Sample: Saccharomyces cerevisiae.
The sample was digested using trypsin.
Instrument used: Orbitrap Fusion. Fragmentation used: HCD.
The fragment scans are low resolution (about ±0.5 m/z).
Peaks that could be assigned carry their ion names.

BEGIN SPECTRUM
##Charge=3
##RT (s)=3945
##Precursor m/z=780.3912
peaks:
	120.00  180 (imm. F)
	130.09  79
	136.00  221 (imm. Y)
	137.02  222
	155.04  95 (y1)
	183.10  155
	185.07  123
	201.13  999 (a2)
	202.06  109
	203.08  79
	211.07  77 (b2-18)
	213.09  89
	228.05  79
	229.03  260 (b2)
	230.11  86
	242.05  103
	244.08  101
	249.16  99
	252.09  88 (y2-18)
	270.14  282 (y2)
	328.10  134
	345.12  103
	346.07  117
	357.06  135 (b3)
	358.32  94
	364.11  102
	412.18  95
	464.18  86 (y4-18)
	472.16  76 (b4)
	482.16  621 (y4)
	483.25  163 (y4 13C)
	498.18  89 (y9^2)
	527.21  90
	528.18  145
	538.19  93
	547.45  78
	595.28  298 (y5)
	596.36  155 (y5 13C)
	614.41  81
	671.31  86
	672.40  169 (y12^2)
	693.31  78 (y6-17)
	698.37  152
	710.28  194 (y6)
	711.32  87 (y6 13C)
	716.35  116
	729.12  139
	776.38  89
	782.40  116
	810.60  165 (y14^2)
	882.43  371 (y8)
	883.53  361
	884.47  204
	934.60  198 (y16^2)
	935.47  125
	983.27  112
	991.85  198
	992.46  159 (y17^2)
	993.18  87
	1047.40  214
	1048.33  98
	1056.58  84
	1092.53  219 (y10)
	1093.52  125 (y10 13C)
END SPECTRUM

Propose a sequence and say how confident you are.
DLQDTFYIK(+8.01)DPLTADLPDDK(+8.01) [99%]

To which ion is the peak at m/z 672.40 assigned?
Ion y12^2 is the peak at m/z 672.40: the last 12 residues (KDPLTADLPDDK), charge 2+.

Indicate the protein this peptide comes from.
Phenylalanine--tRNA ligase alpha subunit (FRS2, P15625), residues 275 to 294.

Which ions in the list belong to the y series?
y1, y2, y4, y5, y6, y8, y9, y10, y12, y14, y16 and y17.